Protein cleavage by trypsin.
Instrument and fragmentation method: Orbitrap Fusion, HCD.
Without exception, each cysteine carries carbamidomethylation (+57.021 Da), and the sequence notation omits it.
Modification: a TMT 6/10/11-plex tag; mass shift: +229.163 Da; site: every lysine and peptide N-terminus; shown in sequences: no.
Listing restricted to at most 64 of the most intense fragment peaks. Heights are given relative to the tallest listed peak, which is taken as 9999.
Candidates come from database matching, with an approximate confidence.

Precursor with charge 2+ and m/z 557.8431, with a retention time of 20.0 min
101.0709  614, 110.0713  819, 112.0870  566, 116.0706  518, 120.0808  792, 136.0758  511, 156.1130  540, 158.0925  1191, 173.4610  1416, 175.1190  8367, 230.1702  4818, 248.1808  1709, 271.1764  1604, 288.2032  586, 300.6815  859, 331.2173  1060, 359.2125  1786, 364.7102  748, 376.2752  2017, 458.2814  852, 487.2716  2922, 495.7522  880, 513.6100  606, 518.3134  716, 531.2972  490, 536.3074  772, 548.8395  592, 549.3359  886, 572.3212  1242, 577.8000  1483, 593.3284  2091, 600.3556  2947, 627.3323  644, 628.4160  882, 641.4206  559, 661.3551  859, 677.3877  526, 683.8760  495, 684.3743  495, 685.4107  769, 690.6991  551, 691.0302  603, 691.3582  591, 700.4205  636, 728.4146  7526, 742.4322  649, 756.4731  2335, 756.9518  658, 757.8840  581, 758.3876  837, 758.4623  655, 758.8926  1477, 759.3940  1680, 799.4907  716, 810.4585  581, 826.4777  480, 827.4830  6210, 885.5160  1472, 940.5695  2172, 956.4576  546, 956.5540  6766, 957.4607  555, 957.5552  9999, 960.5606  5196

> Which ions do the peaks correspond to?
| m/z | ion |
|---|---|
| 175.1190 | y1 +R |
| 288.2032 | y2 +L |
| 628.4160 | y5 +LQV |
| 756.4731 | y6 +Q |
| 359.2125 | b1 +E |
| 487.2716 | b2 +Q |
| 600.3556 | b3 +L |
| 728.4146 | b4 +Q |
| 827.4830 | b5 +V |
| 940.5695 | b6 +L |
| 158.0925 | y1-NH3 |
| 271.1764 | y2-NH3 |
| 810.4585 | b5-NH3 |
| 331.2173 | a1 |
| 700.4205 | a4 |
| 799.4907 | a5 |
| 548.8395 | p-H2O^2 |
| 101.0709 | Q immonium |
| 112.0870 | R-NH3 immonium |
| 230.1702 | cleaved tag |

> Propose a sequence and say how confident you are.
- EQLQVLR: 0.99

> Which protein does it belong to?
Engulfment and cell motility protein 3 (ELMO3, Q96BJ8), residues 310 to 316.

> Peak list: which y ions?
y1, y2, y5 and y6.

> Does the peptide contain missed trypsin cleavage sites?
There are none.